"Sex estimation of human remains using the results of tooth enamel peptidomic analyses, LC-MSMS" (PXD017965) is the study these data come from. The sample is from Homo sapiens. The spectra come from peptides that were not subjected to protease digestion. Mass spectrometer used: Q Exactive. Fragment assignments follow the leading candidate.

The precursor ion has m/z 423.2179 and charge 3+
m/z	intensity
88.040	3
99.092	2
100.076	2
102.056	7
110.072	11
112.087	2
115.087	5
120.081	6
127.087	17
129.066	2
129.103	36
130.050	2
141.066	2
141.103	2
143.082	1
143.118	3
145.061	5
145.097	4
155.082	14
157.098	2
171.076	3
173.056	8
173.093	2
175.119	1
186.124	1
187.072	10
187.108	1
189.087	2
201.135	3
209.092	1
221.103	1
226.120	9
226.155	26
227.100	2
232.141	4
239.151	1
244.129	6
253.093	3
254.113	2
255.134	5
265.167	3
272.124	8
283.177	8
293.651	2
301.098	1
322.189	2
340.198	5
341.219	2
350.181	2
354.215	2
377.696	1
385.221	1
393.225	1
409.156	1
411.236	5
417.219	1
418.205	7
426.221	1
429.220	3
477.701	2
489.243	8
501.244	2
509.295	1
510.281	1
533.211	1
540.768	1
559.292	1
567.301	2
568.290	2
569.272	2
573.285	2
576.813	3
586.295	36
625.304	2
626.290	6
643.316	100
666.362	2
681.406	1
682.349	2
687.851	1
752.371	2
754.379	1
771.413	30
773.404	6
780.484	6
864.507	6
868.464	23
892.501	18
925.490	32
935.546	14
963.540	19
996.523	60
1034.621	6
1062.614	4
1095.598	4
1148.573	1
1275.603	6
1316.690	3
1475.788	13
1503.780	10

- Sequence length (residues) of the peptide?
  Length: 14 residues.

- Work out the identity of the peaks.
  88.040: a1
102.056: E immonium
112.087: R-NH3 immonium
127.087: internal GP-CO
129.066: internal AG
129.103: internal GV-CO
145.061: a2
155.082: internal GP
157.098: internal GV
173.056: b2
186.124: internal KG
187.072: internal GE
226.120: internal AGP
226.155: internal PK
232.141: y2
244.129: a3
254.113: b3-H2O
272.124: b3
283.177: internal GPK
293.651: y6++
340.198: internal GPKG
354.215: internal AGPK
377.696: y8-NH3++
417.219: p-H2O+++
418.205: y4
426.221: y9-NH3++
489.243: y5
568.290: y6-H2O
569.272: y6-NH3
576.813: y13++
586.295: y6
625.304: y7-H2O
626.290: y7-NH3
643.316: y7
682.349: b8
754.379: y8-NH3
771.413: y8
868.464: y9
925.490: y10
996.523: y11
1095.598: y12

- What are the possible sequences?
  DGVAGPKGPAGERG
Certainty: 99%
Could also be: none in contention